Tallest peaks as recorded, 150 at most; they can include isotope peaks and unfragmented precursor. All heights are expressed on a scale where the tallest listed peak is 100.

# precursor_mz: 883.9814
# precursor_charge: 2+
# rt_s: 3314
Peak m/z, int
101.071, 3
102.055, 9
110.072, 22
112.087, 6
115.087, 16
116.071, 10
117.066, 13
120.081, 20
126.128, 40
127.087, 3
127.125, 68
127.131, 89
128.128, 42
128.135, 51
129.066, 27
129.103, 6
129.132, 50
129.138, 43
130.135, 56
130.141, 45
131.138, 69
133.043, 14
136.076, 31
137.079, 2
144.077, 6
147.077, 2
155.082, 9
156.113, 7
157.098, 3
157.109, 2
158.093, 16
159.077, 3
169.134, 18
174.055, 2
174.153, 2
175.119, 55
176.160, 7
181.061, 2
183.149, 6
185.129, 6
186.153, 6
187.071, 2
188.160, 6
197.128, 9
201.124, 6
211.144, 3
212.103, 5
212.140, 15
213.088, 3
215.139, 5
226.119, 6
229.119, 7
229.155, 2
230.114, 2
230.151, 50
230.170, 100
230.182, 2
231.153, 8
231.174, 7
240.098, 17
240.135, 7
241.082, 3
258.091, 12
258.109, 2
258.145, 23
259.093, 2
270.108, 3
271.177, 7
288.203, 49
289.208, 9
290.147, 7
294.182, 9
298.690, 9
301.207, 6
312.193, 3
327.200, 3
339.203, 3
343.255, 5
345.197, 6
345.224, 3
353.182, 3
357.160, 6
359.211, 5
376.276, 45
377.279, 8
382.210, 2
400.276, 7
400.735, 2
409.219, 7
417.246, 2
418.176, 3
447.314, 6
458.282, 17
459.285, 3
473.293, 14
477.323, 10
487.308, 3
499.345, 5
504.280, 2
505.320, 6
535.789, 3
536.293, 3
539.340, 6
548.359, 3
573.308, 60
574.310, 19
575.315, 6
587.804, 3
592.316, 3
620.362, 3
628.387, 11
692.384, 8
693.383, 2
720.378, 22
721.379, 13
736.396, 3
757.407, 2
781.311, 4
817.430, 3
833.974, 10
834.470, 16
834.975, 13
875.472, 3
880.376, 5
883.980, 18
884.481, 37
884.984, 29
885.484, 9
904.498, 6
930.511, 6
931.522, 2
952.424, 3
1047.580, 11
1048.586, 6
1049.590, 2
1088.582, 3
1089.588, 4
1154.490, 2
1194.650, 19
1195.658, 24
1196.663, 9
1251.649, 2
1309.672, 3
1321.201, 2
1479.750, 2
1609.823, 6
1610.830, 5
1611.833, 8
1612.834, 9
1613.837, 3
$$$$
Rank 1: (tmt)-K(succ)DFPLTGYVELR (90%)
Mods: a TMT 6/10/11-plex tag on the N-terminus and succinylation on K1
Calculated mass: 1765.9453 Da
Intensity explained: 64%
Measured neutral mass: 1765.948 Da
Order not shown by the fragments: none
Fragment ions: Imm-E (102.055) | Imm-R-NH3 (112.087) | Imm-F (120.081) | tag reporter (126.128) | tag reporter (127.125) | tag reporter (127.131) | tag reporter (128.128) | tag reporter (128.135) | tag reporter (129.132) | tag reporter (129.138) | tag reporter (130.135) | tag reporter (130.141) | tag reporter (131.138) | Imm-Y (136.076) | Imm-Y isotope (137.079) | y1-H2O+ (157.109) | y1-NH3+ (158.093) | y1+ (175.119) | intact tag (230.170) | intact tag isotope (231.174) | y2-NH3+ (271.177) | y2+ (288.203) | y2+ isotope (289.208) | internal PLT-H2O (294.182) | internal PLT (312.193) | y3+ (417.246) | b1+ (458.282) | b1+ isotope (459.285) | b7-H2O++ (535.789) | b7-H2O++ isotope (536.293) | b2+ (573.308) | b2+ isotope (574.310) | b2+ 2nd isotope (575.315) | a3+ (692.384) | a3+ isotope (693.383) | b3+ (720.378) | b3+ isotope (721.379) | y6+ (736.396) | b4+ (817.430) | parent-NH3++ (875.472) | parent++ (883.980) | parent++ isotope (884.481) | parent++ 2nd isotope (884.984) | parent++ 3rd isotope (885.484) | b5+ (930.511) | b5+ isotope (931.522) | y9+ (1047.580) | y9+ isotope (1048.586) | y9+ 2nd isotope (1049.590) | b7+ (1088.582) | y10+ (1194.650) | y10+ isotope (1195.658) | y10+ 2nd isotope (1196.663) | b8+ (1251.649) | y11+ (1309.672) | b10+ (1479.750)

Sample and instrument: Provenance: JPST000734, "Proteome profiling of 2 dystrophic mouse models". Sampled organism(s): Mus musculus. Cleaved with trypsin. Data were collected with HCD fragmentation on Q Exactive.